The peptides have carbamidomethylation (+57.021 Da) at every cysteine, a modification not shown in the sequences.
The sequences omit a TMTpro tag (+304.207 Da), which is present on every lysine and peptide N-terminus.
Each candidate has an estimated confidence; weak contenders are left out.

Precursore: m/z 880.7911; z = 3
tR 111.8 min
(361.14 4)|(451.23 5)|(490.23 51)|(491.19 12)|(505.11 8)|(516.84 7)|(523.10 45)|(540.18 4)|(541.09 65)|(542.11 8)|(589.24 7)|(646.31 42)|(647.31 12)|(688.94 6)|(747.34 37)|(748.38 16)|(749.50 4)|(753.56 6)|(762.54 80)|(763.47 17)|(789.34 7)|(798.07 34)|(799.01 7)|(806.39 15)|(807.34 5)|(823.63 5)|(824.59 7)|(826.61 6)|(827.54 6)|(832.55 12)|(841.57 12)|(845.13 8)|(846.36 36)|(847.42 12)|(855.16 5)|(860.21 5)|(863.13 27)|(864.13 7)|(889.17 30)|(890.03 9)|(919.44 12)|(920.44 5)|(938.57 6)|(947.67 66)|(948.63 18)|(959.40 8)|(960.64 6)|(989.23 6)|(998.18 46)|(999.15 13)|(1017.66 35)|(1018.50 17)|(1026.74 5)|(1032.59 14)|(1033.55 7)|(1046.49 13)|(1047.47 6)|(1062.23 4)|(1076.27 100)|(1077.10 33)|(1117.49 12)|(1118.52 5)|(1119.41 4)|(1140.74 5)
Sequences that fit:
#1 AADMILLDDNFASIVTGVEEGR (confidence 0.99)
Mods: only the fixed ones | Elemental formula: C108[13C]7H187N27[15N]2O39S | Calculated mass: 2639.3437 Da | Share of listed intensity explained: 67% | Bonds covered: 12 of 21 | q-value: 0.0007 | Precursor neutral mass: 2639.351 Da | Peptide ends: one end was not made by the enzyme
Peak identities: 361.14 -> y3, 490.23 -> y4, 491.19 -> y4 isotope, 589.24 -> y5, 646.31 -> y6, 647.31 -> y6 isotope, 747.34 -> y7, 748.38 -> y7 isotope, 762.54 -> b11^2, 798.07 -> b12^2, 806.39 -> b5, 807.34 -> b5 isotope, 832.55 -> b13-H2O^2, 841.57 -> b13^2, 846.36 -> y8, 847.42 -> y8 isotope, 889.17 -> b14-H2O^2, 919.44 -> b6, 920.44 -> b6 isotope, 938.57 -> b15-H2O^2, 947.67 -> b15^2, 959.40 -> y9, 998.18 -> b16^2, 1017.66 -> b17-H2O^2, 1032.59 -> b7, 1033.55 -> b7 isotope, 1046.49 -> y10, 1047.47 -> y10 isotope, 1076.27 -> b18^2, 1117.49 -> y11, 1118.52 -> y11 isotope, 1140.74 -> b19^2

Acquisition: The sample was obtained from Homo sapiens. Conditions of this sample: material: retina (macular punch inferior to fovea); mixed in multiplex: post-mortem interval 12 h and 18 h, 7 donors; fraction: high pH fraction 24% acetonitrile. Proteolysis: trypsin. Spectra were acquired by CID fragmentation; the instrument was Orbitrap Eclipse. Low-resolution MS/MS; allow 0.5 m/z on fragment masses.